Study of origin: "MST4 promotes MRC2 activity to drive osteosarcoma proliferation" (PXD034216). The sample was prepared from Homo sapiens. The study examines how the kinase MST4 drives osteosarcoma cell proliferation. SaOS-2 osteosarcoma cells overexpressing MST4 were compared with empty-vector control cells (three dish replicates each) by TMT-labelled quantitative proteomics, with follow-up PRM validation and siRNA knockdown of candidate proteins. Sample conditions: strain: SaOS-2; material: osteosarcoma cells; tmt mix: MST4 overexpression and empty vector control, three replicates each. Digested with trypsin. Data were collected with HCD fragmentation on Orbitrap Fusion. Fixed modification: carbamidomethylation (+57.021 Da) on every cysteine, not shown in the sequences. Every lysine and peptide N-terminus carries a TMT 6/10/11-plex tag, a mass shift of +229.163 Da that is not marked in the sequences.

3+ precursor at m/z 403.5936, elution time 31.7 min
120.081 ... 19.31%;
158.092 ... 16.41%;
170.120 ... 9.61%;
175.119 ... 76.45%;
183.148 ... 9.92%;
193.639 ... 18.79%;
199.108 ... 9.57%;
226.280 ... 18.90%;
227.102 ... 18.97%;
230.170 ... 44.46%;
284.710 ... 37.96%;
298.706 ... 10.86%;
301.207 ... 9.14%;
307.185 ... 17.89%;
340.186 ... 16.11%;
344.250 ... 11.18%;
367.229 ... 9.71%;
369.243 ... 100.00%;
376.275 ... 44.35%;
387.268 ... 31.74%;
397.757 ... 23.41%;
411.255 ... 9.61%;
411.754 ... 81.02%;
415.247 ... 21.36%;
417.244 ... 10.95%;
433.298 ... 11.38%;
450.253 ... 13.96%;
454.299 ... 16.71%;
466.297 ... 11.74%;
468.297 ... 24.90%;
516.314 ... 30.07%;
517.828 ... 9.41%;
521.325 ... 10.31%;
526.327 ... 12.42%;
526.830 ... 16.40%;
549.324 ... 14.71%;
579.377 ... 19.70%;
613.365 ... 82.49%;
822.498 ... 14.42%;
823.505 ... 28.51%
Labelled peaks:
175.119: y1+
387.268: y3+
516.314: y4+
613.365: y5+
307.185: y5++
823.505: y7+
193.639: b1++
298.706: b3++
822.498: b5+
411.754: b5++
468.297: b6++
517.828: b7++
158.092: y1-NH3+
466.297: b2-NH3+
579.377: b3-NH3+
199.108: internal PE-CO
227.102: internal PE
340.186: internal LPE
230.170: whole tag
Best hit: RPLPELVR
ID confidence: 0.99
Modifications: only the fixed ones; Error: -1.2 ppm; Bonds covered: 6 of 7; Species: Homo sapiens; Measured neutral mass: 1207.759 Da; Residues the ladder does not order: P2-L3